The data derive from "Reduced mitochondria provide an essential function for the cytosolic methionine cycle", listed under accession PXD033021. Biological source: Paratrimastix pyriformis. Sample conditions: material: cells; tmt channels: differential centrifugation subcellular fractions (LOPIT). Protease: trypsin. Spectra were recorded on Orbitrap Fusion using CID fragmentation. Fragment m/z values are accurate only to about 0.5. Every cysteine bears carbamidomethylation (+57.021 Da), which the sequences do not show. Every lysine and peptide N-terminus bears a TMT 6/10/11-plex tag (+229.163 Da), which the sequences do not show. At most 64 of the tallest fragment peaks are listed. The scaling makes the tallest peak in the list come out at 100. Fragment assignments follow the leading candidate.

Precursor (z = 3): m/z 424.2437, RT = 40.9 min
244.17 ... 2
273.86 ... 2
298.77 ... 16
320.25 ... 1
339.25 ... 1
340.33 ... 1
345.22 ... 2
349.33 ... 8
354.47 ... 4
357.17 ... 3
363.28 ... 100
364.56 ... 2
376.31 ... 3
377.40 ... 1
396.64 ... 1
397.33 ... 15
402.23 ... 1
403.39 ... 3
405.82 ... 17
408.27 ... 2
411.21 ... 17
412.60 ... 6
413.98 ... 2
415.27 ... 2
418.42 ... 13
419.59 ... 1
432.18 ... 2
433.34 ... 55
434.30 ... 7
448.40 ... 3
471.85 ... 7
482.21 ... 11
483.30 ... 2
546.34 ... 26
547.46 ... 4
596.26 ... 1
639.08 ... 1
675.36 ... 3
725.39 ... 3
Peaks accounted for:
mz,ion
376.31,y1 +K
433.34,y2 +G
546.34,y3 +I
675.36,y4 +E
482.21,b2 +DH
298.77,b3++ +N
725.39,b4 +E
363.28,b4++
448.40,b6++ +IG
411.21,b5-NH3++ or b5-H2O++
418.42,prec-H2O+++
434.30,y2 13C
483.30,b2 13C
547.46,y3 13C
Assignment: DHNEIGK
Confidence in the match: 99%
Mass error: +0.8 ppm; Backbone bonds with an ion: 5 of 6; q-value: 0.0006; Residues whose order the peaks leave open: D1-H2